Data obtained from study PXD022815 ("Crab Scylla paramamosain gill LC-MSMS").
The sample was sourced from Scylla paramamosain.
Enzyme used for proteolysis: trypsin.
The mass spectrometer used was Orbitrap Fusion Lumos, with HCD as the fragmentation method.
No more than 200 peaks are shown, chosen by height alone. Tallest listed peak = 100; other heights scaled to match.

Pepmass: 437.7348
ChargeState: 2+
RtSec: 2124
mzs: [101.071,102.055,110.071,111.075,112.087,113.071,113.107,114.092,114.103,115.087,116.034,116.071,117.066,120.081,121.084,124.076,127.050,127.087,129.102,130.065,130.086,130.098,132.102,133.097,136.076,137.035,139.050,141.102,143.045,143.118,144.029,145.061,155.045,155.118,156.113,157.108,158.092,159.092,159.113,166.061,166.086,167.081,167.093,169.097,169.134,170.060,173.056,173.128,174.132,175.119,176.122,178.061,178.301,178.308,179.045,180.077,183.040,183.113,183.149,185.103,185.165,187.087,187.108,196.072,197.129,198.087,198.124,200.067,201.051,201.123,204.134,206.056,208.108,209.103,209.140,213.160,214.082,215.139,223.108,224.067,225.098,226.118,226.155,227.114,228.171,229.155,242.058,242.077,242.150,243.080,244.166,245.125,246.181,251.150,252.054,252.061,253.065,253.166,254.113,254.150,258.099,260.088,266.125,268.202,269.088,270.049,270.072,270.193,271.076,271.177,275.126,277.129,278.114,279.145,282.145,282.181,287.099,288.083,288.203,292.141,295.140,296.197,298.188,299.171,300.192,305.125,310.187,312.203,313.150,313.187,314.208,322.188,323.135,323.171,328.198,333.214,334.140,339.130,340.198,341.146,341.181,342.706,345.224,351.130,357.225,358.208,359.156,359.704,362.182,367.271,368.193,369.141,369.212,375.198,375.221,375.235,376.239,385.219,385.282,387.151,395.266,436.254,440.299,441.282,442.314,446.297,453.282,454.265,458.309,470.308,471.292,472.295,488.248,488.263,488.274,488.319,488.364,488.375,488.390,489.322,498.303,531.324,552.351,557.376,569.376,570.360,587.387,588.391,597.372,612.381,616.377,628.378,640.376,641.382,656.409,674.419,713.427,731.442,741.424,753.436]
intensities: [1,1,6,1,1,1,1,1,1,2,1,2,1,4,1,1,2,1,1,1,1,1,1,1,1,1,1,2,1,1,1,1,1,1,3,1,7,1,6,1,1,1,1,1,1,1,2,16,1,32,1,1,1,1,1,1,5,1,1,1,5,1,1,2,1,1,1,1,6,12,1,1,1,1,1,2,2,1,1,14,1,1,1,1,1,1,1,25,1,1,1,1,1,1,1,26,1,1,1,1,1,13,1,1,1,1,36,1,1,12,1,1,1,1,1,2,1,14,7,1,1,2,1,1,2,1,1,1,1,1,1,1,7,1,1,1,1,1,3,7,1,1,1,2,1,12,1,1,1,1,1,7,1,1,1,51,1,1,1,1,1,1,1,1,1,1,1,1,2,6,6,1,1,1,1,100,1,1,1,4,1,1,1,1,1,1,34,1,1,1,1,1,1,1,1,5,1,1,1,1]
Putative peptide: [Formyl]-DGSVISIR [90%]
Mods: formylation on the N-terminus; Elemental formula: C36H63N11O14; Theoretical neutral mass: 873.4556 Da; Share of listed intensity explained: 71%; Cleavages seen: 7 of 7; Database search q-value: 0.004; Order taken from the database: none
Interpreted peaks:
  112.087 Imm-R-17
  116.034 a1
  117.066 int GS-28
  127.050 int GS-18
  144.029 b1
  145.061 int GS
  157.108 y1-18
  158.092 y1-17
  159.113 int SV-28
  169.097 int SV-18
  173.056 a2
  173.128 int IS-28
  174.132 int IS-28 M+1
  175.119 y1
  176.122 y1 M+1
  183.040 b2-18
  183.113 int IS-18
  185.165 int VI-28
  187.108 int SV
  201.051 b2
  201.123 int IS
  213.160 int VI
  260.088 a3
  270.072 b3-18
  270.193 y2-18
  271.076 b3-18 M+1
  271.177 y2-17
  282.181 int SVI-18
  288.083 b3
  288.203 y2
  296.197 int ISI-18
  300.192 int SVI
  314.208 int ISI
  357.225 y3-18
  358.208 y3-17
  359.156 a4
  369.141 b4-18
  375.235 y3
  376.239 y3 M+1
  387.151 b4
  470.308 y4-18
  471.292 y4-17
  472.295 y4-17 M+1
  488.319 y4
  569.376 y5-18
  570.360 y5-17
  587.387 y5
  588.391 y5 M+1
  656.409 y6-18
  674.419 y6
  713.427 y7-18
  731.442 y7